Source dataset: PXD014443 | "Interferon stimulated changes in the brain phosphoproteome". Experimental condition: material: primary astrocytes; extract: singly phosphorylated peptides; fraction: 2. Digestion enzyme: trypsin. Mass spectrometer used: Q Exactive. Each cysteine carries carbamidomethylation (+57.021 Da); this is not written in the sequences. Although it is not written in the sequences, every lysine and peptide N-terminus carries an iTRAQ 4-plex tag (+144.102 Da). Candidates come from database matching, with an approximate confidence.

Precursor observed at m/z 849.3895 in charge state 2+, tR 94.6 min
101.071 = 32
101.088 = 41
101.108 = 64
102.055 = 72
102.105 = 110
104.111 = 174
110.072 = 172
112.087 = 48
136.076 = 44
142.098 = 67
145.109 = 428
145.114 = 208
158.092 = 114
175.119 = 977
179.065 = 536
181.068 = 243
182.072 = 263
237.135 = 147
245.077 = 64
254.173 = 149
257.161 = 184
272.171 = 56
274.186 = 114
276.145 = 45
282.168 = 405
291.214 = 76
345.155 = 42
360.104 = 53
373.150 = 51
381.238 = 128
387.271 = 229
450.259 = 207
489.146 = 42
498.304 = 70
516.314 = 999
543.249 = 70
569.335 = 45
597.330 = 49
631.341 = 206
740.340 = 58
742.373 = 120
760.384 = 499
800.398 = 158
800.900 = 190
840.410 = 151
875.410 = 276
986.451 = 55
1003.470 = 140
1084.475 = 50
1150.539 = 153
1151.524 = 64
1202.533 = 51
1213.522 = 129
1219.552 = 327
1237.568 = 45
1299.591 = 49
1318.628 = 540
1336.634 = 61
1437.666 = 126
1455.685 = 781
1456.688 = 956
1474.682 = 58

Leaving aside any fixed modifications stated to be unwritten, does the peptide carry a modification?
Yes, report phosphorylation on S3.

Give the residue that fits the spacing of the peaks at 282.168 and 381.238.
The gap comes to 99.070. The residue that fits is valine (V), residue mass 99.068.

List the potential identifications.
1. HVS[Phospho]FQDEDEIVR	near certain

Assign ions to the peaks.
175.119 [y1], 274.186 [y2], 387.271 [y3], 516.314 [y4], 631.341 [y5], 760.384 [y6], 875.410 [y7], 1003.470 [y8], 1150.539 [y9], 282.168 [b1], 381.238 [b2], 158.092 [y1-NH3], 257.161 [y2-NH3], 498.304 [y4-H2O], 742.373 [y6-H2O], 986.451 [y8-NH3], 1219.552 [y10-H3PO4], 1318.628 [y11-H3PO4], 450.259 [b3-H3PO4], 597.330 [b4-H3PO4], 840.410 [b6-H3PO4], 1084.475 [b8-H3PO4], 1213.522 [b9-H3PO4], 254.173 [a1], 800.398 [p-H3PO4²⁺], 245.077 [int DE], 360.104 [int DED], 489.146 [int DEDE], 101.071 [imm. Q], 102.055 [imm. E], 110.072 [imm. H], 112.087 [imm. R-NH3], 145.109 [whole tag], 800.900 [p-H3PO4²⁺ 13C]

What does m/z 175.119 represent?
m/z 175.119 is labelled y1, which refers to the last residue (R), charge 1+.

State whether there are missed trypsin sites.
It has none.

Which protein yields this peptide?
Sprouty-related, EVH1 domain-containing protein 1 (Spred1, Q924S8), residues 237 to 248.